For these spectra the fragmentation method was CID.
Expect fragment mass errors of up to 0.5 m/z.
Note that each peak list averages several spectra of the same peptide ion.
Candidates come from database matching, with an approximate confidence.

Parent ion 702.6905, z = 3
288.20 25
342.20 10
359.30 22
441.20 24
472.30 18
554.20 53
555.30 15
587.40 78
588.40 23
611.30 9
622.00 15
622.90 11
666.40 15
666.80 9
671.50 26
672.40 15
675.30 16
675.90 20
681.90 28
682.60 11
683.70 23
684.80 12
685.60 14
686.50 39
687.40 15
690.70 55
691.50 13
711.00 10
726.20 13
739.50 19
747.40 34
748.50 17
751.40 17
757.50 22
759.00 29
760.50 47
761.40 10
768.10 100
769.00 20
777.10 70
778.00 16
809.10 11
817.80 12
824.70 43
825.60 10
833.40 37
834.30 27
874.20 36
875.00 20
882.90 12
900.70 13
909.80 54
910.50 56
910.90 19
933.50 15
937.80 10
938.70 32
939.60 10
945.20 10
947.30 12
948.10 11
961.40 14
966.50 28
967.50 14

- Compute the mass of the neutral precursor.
  Neutral mass = 3 × (m/z − 1.00728) = 2105.050 Da.

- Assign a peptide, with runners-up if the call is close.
  IVEVLGDNM(ox)GTGM(ox)AVDIALR [high, 99%]

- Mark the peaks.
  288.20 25 y2
342.20 10 b3
359.30 22 y3
441.20 24 unknown
472.30 18 y4
554.20 53 unknown
555.30 15 unknown
587.40 78 y5
588.40 23 y5+i
611.30 9 unknown
622.00 15 unknown
622.90 11 unknown
666.40 15 unknown
666.80 9 unknown
671.50 26 unknown
672.40 15 unknown
675.30 16 b13^2
675.90 20 unknown
681.90 28 unknown
682.60 11 unknown
683.70 23 unknown
684.80 12 unknown
685.60 14 unknown
686.50 39 y6
687.40 15 y6+i
690.70 55 y13^2
691.50 13 unknown
711.00 10 b14^2
726.20 13 unknown
739.50 19 y7-H2O or y14-H2O^2
747.40 34 unknown
748.50 17 unknown
751.40 17 unknown
757.50 22 y7
759.00 29 unknown
760.50 47 b15^2
761.40 10 unknown
768.10 100 unknown
769.00 20 unknown
777.10 70 y15^2
778.00 16 unknown
809.10 11 b16-H2O^2
817.80 12 unknown
824.70 43 unknown
825.60 10 unknown
833.40 37 y16^2
834.30 27 unknown
874.20 36 unknown
875.00 20 unknown
882.90 12 y17^2
900.70 13 unknown
909.80 54 b18^2
910.50 56 unknown
910.90 19 unknown
933.50 15 unknown
937.80 10 unknown
938.70 32 unknown
939.60 10 unknown
945.20 10 unknown
947.30 12 unknown
948.10 11 unknown
961.40 14 unknown
966.50 28 b19^2
967.50 14 unknown